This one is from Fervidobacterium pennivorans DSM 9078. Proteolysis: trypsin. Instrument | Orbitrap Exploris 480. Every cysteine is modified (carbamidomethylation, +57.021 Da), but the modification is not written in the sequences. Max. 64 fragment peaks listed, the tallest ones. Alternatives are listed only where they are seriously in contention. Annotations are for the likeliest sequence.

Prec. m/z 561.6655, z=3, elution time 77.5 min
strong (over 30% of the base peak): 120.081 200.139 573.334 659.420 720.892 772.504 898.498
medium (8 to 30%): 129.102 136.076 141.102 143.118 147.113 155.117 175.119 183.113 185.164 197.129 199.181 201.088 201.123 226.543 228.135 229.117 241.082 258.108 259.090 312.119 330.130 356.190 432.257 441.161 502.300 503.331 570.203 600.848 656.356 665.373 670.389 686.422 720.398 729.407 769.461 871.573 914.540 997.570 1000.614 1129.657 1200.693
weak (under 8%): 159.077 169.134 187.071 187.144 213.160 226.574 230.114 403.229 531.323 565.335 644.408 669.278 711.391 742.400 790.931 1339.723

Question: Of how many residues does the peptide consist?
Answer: Length: 15 residues.

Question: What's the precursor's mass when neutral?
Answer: 1681.975 Da, where the mass equals 3 times (m/z − 1.00728).

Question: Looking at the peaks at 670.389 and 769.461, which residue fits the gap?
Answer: Here the gap is 99.072, a match for valine (V) with its residue mass of 99.068.

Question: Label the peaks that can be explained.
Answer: y1 (175.119), y3 (403.229), y4 (502.300), y5 (573.334), y6 (686.422), y8 (914.540), b6 (670.389), b7 (769.461), b8 (898.498), b9 (997.570)

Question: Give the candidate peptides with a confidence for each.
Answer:
- RLTLEGVEVIAVVER [99%]
Another precursor seems to contribute: NLQEAEEVLVGSLRK (3+, m/z 562.31): y1 (147.113), b2 (228.135), y4 (503.331), y6 (659.420), y7 (772.504), y8 (871.573), y9 (1000.614), y10 (1129.657), y11 (1200.693)